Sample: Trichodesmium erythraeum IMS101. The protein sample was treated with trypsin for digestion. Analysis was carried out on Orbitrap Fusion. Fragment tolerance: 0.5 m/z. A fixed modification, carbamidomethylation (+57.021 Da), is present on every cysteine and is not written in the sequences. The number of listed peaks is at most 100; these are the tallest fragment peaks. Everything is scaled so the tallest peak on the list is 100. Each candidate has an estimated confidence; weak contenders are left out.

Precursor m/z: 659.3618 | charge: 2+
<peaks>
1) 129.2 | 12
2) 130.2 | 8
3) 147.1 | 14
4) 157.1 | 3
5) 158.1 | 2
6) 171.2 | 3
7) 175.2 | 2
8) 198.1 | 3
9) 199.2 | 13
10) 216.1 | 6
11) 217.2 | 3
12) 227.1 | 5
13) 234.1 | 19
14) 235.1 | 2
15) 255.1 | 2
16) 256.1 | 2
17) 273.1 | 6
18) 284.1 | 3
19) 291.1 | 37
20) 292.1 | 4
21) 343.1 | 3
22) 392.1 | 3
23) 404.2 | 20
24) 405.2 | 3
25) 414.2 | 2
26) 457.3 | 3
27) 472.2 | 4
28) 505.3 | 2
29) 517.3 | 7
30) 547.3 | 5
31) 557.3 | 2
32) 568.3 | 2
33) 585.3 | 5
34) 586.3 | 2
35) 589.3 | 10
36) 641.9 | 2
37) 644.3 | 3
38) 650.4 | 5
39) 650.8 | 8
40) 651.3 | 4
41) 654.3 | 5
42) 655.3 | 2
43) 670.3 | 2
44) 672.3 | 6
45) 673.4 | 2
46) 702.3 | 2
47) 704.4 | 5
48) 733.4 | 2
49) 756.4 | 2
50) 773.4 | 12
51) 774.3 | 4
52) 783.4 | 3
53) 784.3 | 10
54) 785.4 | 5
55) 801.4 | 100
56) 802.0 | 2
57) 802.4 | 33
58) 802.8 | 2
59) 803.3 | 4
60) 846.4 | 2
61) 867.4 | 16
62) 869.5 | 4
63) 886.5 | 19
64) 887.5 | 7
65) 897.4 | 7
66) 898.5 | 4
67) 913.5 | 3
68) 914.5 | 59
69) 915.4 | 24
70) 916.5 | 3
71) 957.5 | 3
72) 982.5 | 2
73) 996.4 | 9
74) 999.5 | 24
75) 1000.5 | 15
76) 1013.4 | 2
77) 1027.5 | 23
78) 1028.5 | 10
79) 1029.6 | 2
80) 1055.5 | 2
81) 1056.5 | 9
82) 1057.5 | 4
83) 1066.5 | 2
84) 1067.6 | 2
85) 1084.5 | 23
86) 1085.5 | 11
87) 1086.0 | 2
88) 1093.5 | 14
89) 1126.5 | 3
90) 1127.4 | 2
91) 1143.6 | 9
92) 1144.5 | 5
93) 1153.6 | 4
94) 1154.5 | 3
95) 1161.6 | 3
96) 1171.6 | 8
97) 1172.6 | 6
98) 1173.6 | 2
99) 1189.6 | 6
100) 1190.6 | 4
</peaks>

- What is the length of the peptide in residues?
  Length: 11 residues.

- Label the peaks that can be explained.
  [(147.1, "y1"), (234.1, "y2"), (291.1, "y3"), (404.2, "y4"), (517.3, "y5"), (733.4, "y7"), (1161.6, "y10"), (343.1, "b2"), (472.2, "b3"), (585.3, "b4"), (672.3, "b5"), (801.4, "b6"), (914.5, "b7"), (1027.5, "b8"), (1084.5, "b9"), (1171.6, "b10"), (216.1, "y2-H2O"), (273.1, "y3-H2O"), (957.5, "y9-H2O"), (568.3, "b4-NH3"), (654.3, "b5-H2O"), (783.4, "b6-H2O"), (784.3, "b6-NH3"), (897.4, "b7-NH3"), (1067.6, "b9-NH3"), (1153.6, "b10-H2O"), (644.3, "a5"), (773.4, "a6"), (886.5, "a7"), (999.5, "a8"), (1056.5, "a9"), (129.2, "a1 or y1-H2O"), (1143.6, "y10-H2O or a10"), (650.4, "precursor-H2O(2+)"), (405.2, "y4 M+1"), (586.3, "b4 M+1"), (673.4, "b5 M+1"), (785.4, "b6-NH3 M+1"), (898.5, "b7-NH3 M+1"), (915.4, "b7 M+1"), (1028.5, "b8 M+1"), (1085.5, "b9 M+1"), (1172.6, "b10 M+1")]

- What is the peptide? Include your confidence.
  RWELSEIIGSK [confident]